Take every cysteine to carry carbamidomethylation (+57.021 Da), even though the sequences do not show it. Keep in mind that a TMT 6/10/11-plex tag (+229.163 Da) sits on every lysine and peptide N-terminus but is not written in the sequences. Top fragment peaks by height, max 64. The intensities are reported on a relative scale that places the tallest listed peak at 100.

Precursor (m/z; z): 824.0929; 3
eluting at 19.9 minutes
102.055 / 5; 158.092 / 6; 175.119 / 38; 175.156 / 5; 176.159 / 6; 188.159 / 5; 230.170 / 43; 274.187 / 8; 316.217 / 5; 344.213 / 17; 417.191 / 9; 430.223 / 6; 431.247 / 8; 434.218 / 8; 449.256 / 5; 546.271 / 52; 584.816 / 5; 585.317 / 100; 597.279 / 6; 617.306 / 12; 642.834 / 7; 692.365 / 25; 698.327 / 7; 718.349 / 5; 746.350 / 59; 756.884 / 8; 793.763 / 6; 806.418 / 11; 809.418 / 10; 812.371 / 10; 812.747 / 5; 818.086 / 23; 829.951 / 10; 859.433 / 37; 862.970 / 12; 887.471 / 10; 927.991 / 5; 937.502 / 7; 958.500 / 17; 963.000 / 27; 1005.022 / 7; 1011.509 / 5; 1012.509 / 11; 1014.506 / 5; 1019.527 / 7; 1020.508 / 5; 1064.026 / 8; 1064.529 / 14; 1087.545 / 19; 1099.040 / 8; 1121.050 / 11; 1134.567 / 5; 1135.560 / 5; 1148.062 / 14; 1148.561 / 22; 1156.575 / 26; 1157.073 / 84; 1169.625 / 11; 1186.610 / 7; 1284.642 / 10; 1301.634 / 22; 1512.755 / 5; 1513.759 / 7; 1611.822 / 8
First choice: NSDAEIVEVDKNTYCVR
Certainty: 99%
Mass error: -0.3 ppm
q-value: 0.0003
Observed mass: 2469.257 Da
Identified fragments: 102.055: immonium E; 158.092: y1-NH3; 175.119: y1; 230.170: intact tag; 274.187: y2; 316.217: a1; 344.213: b1; 417.191: y3-NH3; 431.247: b2; 434.218: y3; 546.271: b3; 585.317: y7++; 597.279: y4; 617.306: b4; 642.834: y8++; 692.365: y9++; 698.327: y5; 746.350: b5; 756.884: y10++; 806.418: y11++; 812.371: y6; 818.086: parent-H2O+++; 829.951: b11++; 859.433: b6; 862.970: y12++; 937.502: b13++; 958.500: b7; 963.000: y14++; 1011.509: y15-H2O++; 1020.508: y15++; 1064.026: y16++; 1064.529: y16++ isotope; 1087.545: b8; 1099.040: b15++; 1148.561: b16++; 1169.625: y7; 1186.610: b9; 1284.642: y8; 1301.634: b10; 1512.755: y10; 1513.759: y10 isotope; 1611.822: y11

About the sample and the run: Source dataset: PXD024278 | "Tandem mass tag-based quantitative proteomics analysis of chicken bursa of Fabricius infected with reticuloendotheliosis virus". Species sampled: Gallus gallus. Conditions of this sample: strain: specific-pathogen-free chicken; material: bursa of Fabricius; fraction: 5. Enzyme used for proteolysis: trypsin. Recorded with HCD fragmentation (instrument: Q Exactive Plus).